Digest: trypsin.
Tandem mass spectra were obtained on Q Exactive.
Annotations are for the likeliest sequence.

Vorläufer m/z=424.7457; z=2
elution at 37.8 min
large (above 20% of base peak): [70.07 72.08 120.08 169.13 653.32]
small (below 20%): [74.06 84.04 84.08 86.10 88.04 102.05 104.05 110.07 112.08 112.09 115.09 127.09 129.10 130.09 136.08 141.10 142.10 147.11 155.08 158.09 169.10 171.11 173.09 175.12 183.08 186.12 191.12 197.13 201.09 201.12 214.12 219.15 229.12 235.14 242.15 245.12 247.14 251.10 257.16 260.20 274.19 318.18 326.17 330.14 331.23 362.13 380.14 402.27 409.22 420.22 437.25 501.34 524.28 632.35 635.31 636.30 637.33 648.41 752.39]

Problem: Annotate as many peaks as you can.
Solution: y1 +K at 147.11; y2 +L at 260.20; y3 +A at 331.23; y4 +A at 402.27; y5 +V at 501.34; y6 +F at 648.41; b2 +EA at 201.09; y1-H2O at 129.10; y1-NH3 at 130.09; b2-H2O at 183.08; b3-H2O at 330.14; a1 at 102.05; a2 at 173.09; int(VAA) at 242.15; int(AFV) at 318.18; immonium V at 72.08; immonium E-H2O at 84.04; immonium K-NH3 at 84.08; immonium L/I at 86.10; immonium F at 120.08

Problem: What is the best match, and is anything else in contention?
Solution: EAFVAALK
Certainty: almost certain, 99%
Alternative assignments: none

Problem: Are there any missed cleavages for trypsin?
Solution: None present.

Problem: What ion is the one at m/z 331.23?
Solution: Peak at m/z 331.23, assigned y3: the last 3 residues (ALK), charge 1+.

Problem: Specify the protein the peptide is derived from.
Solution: histidine kinase (NITMOv2_0153, A0A0K2G6M1), residues 40 to 47.

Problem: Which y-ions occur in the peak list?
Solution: y1, y2, y3, y4, y5 and y6.